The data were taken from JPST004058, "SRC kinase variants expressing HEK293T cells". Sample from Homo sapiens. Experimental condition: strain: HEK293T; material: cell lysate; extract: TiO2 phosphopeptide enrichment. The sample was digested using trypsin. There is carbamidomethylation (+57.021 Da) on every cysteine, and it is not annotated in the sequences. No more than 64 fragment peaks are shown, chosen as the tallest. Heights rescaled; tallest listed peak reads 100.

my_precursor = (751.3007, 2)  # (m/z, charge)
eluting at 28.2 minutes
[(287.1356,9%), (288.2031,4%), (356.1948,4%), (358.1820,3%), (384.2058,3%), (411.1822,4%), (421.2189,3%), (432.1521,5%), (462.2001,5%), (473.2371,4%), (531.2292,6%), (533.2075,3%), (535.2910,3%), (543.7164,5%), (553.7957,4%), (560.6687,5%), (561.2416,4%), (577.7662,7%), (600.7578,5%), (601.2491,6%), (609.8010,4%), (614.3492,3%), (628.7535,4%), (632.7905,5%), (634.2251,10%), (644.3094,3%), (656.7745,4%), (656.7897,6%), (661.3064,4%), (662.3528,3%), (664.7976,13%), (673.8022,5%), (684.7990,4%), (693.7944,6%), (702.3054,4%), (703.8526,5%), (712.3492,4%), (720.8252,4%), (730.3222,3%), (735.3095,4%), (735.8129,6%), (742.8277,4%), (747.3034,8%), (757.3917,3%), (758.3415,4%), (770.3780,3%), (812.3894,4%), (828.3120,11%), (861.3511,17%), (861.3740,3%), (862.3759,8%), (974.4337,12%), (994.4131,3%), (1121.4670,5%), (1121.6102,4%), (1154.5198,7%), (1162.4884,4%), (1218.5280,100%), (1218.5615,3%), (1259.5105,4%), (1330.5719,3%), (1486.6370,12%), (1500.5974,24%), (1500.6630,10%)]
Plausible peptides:
1. ELGENMS(ph)DEELR, 90%
Mods: phosphorylation on S7
Molecular formula: C56H93N16O28PS
Mass error: +4.3 ppm
Share of listed intensity explained: 7%
Protein match: Centrin-3 (CETN3, O15182)
Position in protein: 129-140
Order not shown by the fragments: E1-M6, D8-E10, L11-R12
Fragment matches:
[(287.1356,9%) "n/a", (288.2031,4%) "y(2)", (356.1948,4%) "n/a", (358.1820,3%) "n/a", (384.2058,3%) "n/a", (411.1822,4%) "b(4)-H2O", (421.2189,3%) "n/a", (432.1521,5%) "n/a", (462.2001,5%) "n/a", (473.2371,4%) "n/a", (531.2292,6%) "n/a", (533.2075,3%) "n/a", (535.2910,3%) "n/a", (543.7164,5%) "n/a", (553.7957,4%) "n/a", (560.6687,5%) "n/a", (561.2416,4%) "n/a", (577.7662,7%) "n/a", (600.7578,5%) "n/a", (601.2491,6%) "n/a", (609.8010,4%) "n/a", (614.3492,3%) "n/a", (628.7535,4%) "n/a", (632.7905,5%) "n/a", (634.2251,10%) "n/a", (644.3094,3%) "n/a", (656.7745,4%) "n/a", (656.7897,6%) "n/a", (661.3064,4%) "y(5)", (662.3528,3%) "n/a", (664.7976,13%) "n/a", (673.8022,5%) "n/a", (684.7990,4%) "n/a", (693.7944,6%) "n/a", (702.3054,4%) "parent-H3PO4++", (703.8526,5%) "n/a", (712.3492,4%) "n/a", (720.8252,4%) "n/a", (730.3222,3%) "y(6)-H3PO4", (735.3095,4%) "n/a", (735.8129,6%) "n/a", (742.8277,4%) "n/a", (747.3034,8%) "n/a", (757.3917,3%) "n/a", (758.3415,4%) "n/a", (770.3780,3%) "n/a", (812.3894,4%) "n/a", (828.3120,11%) "y(6)", (861.3511,17%) "n/a", (861.3740,3%) "y(7)-H3PO4", (862.3759,8%) "n/a", (974.4337,12%) "n/a", (994.4131,3%) "n/a", (1121.4670,5%) "n/a", (1121.6102,4%) "n/a", (1154.5198,7%) "n/a", (1162.4884,4%) "n/a", (1218.5280,100%) "n/a", (1218.5615,3%) "n/a", (1259.5105,4%) "n/a", (1330.5719,3%) "n/a", (1486.6370,12%) "n/a", (1500.5974,24%) "n/a", (1500.6630,10%) "n/a"]